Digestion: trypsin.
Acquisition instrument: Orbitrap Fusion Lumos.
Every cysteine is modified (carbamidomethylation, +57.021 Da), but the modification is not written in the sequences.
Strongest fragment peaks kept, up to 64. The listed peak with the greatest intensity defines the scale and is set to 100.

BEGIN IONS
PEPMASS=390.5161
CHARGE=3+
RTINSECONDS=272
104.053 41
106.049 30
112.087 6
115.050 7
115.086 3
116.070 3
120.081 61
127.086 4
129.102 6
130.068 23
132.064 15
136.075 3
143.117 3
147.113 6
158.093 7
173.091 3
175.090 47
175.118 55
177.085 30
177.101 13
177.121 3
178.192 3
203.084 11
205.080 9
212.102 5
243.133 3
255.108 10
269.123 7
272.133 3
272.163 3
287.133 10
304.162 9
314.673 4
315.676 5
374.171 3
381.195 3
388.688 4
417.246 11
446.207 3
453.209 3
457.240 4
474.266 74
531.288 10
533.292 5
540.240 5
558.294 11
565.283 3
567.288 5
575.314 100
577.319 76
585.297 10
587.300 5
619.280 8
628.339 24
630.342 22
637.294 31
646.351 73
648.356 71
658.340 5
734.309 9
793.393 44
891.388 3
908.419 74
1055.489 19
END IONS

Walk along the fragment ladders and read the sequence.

The neutral mass calculated from the precursor m/z 390.5161 and charge 3+ is 1168.526 Da.

We read the y series from the C-terminus, starting from water plus a proton (19.018):
y1 175.118: +156.100 = R
y3 453.209: +278.091 = a gap that fits D + Y, or F + M, or M + M(+15.99) (order open)
y4 540.240: +87.031 = S
y5 637.294: +97.054 = P
y6 793.393: +156.099 = R
y7 908.419: +115.026 = D
y8 1055.489: +147.070 = F
Subtract the last y ion from the whole peptide (MH+): 114.04 = a gap consistent with N, or G + G

These steps get as far as [114.04 Da]FDRPS[278.091 Da]R, leaving the gaps open.

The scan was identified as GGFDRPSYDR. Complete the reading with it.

- GG: calculated 114.043, observed 114.04
- YD: calculated 278.090, observed 278.091
Calculated mass 1168.526 Da; observed 1168.526 Da.

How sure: 0.99
Annotated peaks:
175.118 y_1
453.209 y_3
540.240 y_4
637.294 y_5
793.393 y_6
908.419 y_7
1055.489 y_8
115.050 b_2
158.093 y_1-NH3
272.133 y_2-H2O
619.280 y_5-H2O
388.688 y_6-NH3(2+)
891.388 y_7-NH3
112.087 Imm-R-NH3
120.081 Imm-F
136.075 Imm-Y